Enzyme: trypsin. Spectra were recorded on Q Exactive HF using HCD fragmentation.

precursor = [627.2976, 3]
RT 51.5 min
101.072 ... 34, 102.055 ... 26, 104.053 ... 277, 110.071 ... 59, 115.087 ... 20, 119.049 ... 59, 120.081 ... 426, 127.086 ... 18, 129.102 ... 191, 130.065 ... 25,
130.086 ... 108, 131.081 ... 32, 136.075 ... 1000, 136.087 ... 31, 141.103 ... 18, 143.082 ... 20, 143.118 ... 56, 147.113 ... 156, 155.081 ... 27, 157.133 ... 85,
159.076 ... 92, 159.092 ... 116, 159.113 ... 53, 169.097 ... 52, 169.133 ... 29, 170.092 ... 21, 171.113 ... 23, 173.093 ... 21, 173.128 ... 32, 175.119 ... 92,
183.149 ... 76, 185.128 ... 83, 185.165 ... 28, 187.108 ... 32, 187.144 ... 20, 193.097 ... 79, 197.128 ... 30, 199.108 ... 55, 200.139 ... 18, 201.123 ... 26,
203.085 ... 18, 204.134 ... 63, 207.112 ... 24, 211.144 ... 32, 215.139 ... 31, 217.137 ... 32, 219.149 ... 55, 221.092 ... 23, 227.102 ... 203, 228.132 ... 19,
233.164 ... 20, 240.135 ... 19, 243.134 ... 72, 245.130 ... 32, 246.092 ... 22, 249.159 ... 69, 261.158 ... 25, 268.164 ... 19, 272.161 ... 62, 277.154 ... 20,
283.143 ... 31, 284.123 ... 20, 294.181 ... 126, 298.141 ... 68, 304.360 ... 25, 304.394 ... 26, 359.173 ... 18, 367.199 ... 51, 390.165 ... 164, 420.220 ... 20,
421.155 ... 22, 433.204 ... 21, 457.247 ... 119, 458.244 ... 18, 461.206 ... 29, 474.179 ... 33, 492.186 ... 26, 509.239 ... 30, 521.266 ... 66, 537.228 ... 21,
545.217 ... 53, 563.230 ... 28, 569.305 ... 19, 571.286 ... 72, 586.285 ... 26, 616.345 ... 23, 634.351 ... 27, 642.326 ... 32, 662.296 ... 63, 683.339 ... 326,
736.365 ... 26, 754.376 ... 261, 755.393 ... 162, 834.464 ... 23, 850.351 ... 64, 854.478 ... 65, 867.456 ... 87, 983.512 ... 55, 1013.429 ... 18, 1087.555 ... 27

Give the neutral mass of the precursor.
M = (m/z − 1.00728) × 3 = 1878.871 Da.

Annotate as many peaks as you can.
147.113 = y_1, 294.181 = y_2, 457.247 = y_3, 586.285 = y_4, 683.339 = y_5, 754.376 = y_6, 867.456 = y_7, 1087.555 = y_9, 187.108 = b_2, 662.296 = b_6, 850.351 = b_8, 1013.429 = b_9, 129.102 = y_1-H2O, 130.086 = y_1-NH3, 277.154 = y_2-NH3, 736.365 = y_6-H2O, 169.097 = b_2-H2O, 159.113 = a_2, 115.087 = AA-CO internal, 143.082 = AA internal, 157.133 = IA-CO internal, 185.128 = IA internal, 193.097 = GY-CO internal, 199.108 = PE-CO internal, 203.085 = AM internal, 221.092 = GY internal, 227.102 = PE internal, 298.141 = APE internal, 390.165 = PEY internal, 421.155 = SM[Oxidation]W internal, 461.206 = APEY internal, 102.055 = imm. E, 104.053 = imm. M, 120.081 = imm. F, 136.075 = imm. Y, 159.092 = imm. W

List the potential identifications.
VSM[Oxidation]WAAMGYIAPEYFK [85%]; else VSMWAAM[Oxidation]GYIAPEYFK [10%]